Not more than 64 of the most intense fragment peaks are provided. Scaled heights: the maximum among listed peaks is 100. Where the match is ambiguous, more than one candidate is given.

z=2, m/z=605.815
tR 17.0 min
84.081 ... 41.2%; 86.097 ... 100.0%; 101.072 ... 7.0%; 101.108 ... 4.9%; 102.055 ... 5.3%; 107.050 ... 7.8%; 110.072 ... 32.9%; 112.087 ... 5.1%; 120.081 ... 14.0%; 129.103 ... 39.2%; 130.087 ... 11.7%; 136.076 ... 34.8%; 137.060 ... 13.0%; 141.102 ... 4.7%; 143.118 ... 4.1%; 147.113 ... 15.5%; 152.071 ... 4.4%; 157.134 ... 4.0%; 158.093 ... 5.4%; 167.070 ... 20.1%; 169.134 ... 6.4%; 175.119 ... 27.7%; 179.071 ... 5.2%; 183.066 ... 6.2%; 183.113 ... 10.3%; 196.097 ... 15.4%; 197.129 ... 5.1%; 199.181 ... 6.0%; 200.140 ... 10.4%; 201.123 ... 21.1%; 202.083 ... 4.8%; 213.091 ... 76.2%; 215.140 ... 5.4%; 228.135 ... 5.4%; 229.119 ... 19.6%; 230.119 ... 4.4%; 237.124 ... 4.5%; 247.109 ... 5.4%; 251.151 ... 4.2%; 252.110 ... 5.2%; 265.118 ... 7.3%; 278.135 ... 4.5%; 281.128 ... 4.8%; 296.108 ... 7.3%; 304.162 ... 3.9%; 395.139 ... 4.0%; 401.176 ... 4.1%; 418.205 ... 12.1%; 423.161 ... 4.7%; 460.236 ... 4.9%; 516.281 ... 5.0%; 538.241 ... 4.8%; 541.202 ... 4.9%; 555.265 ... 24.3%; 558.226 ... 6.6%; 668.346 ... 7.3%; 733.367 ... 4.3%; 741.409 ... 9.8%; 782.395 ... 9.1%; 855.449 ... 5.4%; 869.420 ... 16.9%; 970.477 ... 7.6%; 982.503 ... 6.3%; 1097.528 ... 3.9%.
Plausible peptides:
1) LDLSNIHNER 99%
Modifications: none; Chemical formula: C50H83N17O18; Calculated mass: 1209.6102 Da; Explained intensity: 39%; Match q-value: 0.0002; Protein: Protein FMP27, mitochondrial (FMP27, Q06179); Protein positions: 2306-2315; Measured neutral mass: 1209.615 Da
Peaks accounted for:
86.097  immonium L/I
102.055  immonium E
110.072  immonium H
112.087  immonium R-17
158.093  y1-17
175.119  y1
201.123  a2
229.119  b2
304.162  y2
401.176  y3-17
418.205  y3
538.241  y4-17
555.265  y4
668.346  y5
782.395  y6
869.420  y7
982.503  y8
1097.528  y9

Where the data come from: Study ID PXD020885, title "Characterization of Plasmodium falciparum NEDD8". Taxonomy: Saccharomyces cerevisiae. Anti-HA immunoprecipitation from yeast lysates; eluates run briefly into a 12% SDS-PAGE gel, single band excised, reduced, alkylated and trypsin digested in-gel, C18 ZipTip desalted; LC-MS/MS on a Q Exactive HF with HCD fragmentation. Recorded for this sample: strain: BY4741; material: anti-HA immunoprecipitate of cell lysate; genotype: rub1 deletion expressing HA-tagged P. falciparum NEDD8; treatment: anti-HA immunoprecipitation; medium: YPD; extract: in-gel tryptic digest. The proteins underwent trypsin digestion. Acquisition details: instrument Q Exactive HF, fragmentation HCD.